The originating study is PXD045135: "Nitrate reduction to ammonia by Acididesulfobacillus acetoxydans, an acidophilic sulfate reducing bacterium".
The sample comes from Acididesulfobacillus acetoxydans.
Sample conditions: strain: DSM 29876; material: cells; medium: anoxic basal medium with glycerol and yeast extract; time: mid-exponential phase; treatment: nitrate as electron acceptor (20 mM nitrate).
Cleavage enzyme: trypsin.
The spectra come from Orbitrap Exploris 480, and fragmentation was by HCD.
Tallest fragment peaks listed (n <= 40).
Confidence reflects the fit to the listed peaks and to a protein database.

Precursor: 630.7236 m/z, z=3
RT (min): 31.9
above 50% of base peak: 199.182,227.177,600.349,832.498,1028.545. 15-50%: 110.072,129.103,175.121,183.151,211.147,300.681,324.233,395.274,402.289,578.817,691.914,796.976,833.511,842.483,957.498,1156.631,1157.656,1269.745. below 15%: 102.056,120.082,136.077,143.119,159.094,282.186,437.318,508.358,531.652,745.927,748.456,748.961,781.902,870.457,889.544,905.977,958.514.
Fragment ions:
y1 +R: 175.121
y5: 600.349
y5 2+: 300.681
y7 +LE: 842.483
y8 +D: 957.498
y9 +A: 1028.545
y10 +K: 1156.631
y10 2+: 578.817
y11 +L: 1269.745
y12 2+ +L: 691.914
y13 2+ +L: 748.456
y14 2+ +P: 796.976
y14 3+: 531.652
y15 2+ +A: 832.498
b2 +II: 227.177
b4 +AP: 395.274
b5 +L: 508.358
a2: 199.182
int. PL-CO: 183.151
int. PL: 211.147
int. IAP: 282.186
int. PLL: 324.233
int. PLLL: 437.318
imm E: 102.056
y13 2+ isotope: 748.961
Proposed peptide: IIAPLLLKADLEPQTVR (confident, 99%)
Modifications: none
Molecular formula: C87H152N22O24
Share of listed intensity explained: 75%
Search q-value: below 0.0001
Protein match: Succinyl-CoA synthetase, alpha subunit (DEACI_1600, A0A8S0XWC9)
Organism: Acididesulfobacillus acetoxydans